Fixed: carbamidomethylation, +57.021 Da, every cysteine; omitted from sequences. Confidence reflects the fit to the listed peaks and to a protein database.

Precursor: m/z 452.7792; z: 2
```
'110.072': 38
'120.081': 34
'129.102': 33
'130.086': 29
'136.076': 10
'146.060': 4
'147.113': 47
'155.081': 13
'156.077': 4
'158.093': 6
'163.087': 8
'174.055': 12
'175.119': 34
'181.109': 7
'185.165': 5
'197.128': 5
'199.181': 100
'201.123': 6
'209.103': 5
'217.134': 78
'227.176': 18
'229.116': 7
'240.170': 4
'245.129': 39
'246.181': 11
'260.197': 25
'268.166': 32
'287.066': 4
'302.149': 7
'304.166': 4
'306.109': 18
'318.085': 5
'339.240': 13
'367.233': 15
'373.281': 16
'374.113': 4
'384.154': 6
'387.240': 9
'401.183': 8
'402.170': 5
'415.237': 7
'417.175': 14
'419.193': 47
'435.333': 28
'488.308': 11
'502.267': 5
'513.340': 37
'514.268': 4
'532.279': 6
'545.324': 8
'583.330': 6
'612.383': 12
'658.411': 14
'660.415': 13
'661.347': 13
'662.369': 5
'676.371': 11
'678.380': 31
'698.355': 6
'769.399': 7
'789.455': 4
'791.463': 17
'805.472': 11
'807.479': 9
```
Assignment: IIW(+3.99)DLIK, 90%
Modified residues: oxidation to kynurenine on W3; Precursor error: +1.0 ppm; Share of listed intensity explained: 36%; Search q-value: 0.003; Precursor neutral mass: 903.544 Da; Residues whose order the peaks leave open: none
Labelled peaks:
147.113,y(1)
260.197,y(2)
373.281,y(3)
488.308,y(4)
678.380,y(5)
791.463,y(6)
227.176,b(2)
532.279,b(4)
129.102,y(1)-H2O
130.086,y(1)-NH3
514.268,b(4)-H2O
199.181,a(2)
419.193,int(IW(+3.99)D)

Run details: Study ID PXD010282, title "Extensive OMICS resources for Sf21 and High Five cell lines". The study's record names Spodoptera frugiperda and Trichoplusia ni. The sample: strain: Sf21; material: cells; extract: tryptic peptides, high pH reversed-phase prefractionated; method: MaxQuant Andromeda peak list, HCD FTMS. The digest was prepared with trypsin. Fragments with a clear isotope pattern were recalculated as singly charged ions.